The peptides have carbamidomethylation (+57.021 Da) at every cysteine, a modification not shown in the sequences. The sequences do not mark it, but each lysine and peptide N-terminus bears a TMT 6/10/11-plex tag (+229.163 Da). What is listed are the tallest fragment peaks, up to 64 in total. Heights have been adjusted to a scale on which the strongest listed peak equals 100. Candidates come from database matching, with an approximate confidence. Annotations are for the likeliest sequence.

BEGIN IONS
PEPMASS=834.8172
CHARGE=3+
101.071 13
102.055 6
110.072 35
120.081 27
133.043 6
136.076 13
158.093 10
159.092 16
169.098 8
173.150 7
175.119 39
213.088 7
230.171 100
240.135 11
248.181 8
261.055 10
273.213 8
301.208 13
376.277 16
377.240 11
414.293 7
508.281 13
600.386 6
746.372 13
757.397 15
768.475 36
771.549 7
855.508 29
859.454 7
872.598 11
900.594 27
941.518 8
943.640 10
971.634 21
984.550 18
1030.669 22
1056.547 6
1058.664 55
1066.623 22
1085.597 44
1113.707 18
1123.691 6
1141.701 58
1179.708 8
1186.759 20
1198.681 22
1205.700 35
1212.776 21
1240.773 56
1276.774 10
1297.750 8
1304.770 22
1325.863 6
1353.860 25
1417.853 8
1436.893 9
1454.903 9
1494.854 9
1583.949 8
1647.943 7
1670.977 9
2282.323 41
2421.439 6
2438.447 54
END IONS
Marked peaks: 101.071 [imm Q]; 102.055 [imm E]; 158.093 [y1-17]; 175.119 [y1]; 230.171 [tag ion]; 240.135 [int PAA]; 273.213 [a1]; 301.208 [b1]; 414.293 [b2]; 600.386 [y5]; 768.475 [y7]; 771.549 [b3]; 855.508 [y8]; 872.598 [a4]; 900.594 [b4]; 943.640 [a5]; 971.634 [b5]; 984.550 [y9]; 1030.669 [a6]; 1058.664 [b6]; 1085.597 [y10]; 1141.701 [b7-64]; 1198.681 [y11]; 1205.700 [b7]; 1240.773 [b8-64]; 1276.774 [a8]; 1297.750 [y12]; 1304.770 [b8]; 1353.860 [b9-64]; 1417.853 [b9]; 1454.903 [b10-64]; 1583.949 [b11-64]; 1647.943 [b11]; 1670.977 [b12-64]
Assignment: ALKEASM(ox)VITESPAALQLR (prob. 99%)
PTMs: oxidation on M7
Mass error: +0.2 ppm
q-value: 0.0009
From protein: Stomatin (STOM, P27105)
Species: Homo sapiens
Order not shown by the fragments: P13-A14, A15-L18

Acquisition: In terms of species, the sample is from Homo sapiens. The sample: strain: iPSC line with NKX2-1 GFP and SFTPC tdTomato reporters; material: iPSC-derived alveolar epithelial type 2 cells; genotype: doxycycline-inducible KRAS G12D in AAVS1; extract: whole proteome; tmt mix: doxycycline vs vehicle. Protease for the digest: trypsin. MS/MS acquired on Q Exactive HF-X. Peaks come from MaxQuant's processed lists, in which most multiply charged fragments are given as 1+.